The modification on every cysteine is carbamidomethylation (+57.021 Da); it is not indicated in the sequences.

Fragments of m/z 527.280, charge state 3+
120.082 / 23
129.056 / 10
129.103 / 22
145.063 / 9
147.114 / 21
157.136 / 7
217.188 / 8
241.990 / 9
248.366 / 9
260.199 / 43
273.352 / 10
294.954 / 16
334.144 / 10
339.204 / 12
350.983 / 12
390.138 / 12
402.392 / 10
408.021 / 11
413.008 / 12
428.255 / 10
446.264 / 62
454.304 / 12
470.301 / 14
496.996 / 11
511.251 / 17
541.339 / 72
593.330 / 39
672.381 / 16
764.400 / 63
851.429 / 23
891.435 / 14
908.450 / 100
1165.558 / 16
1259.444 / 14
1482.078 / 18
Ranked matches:
1) DKLLAMGSGNFGEIK, 99%
Modifications: none; Formula: C69H114N18O22S; Theoretical neutral mass: 1578.8076 Da; Matched intensity: 74%; Measured neutral mass: 1578.818 Da
Peaks accounted for:
| m/z | ion |
|---|---|
| 120.082 | F immonium |
| 129.103 | y1-H2O+ |
| 145.063 | internal GS |
| 147.114 | y1+ |
| 260.199 | y2+ |
| 334.144 | internal FGE |
| 339.204 | b3-H2O+ |
| 428.255 | y4-H2O+ |
| 446.264 | y4+ |
| 470.301 | b4+ |
| 511.251 | y10-H2O++ |
| 541.339 | b5+ |
| 593.330 | y5+ |
| 672.381 | b6+ |
| 764.400 | y7+ |
| 851.429 | y8+ |
| 891.435 | y9-NH3+ |
| 908.450 | y9+ |

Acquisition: The sample comes from Homo sapiens. Protease used: trypsin. Tandem mass spectra were obtained by HCD.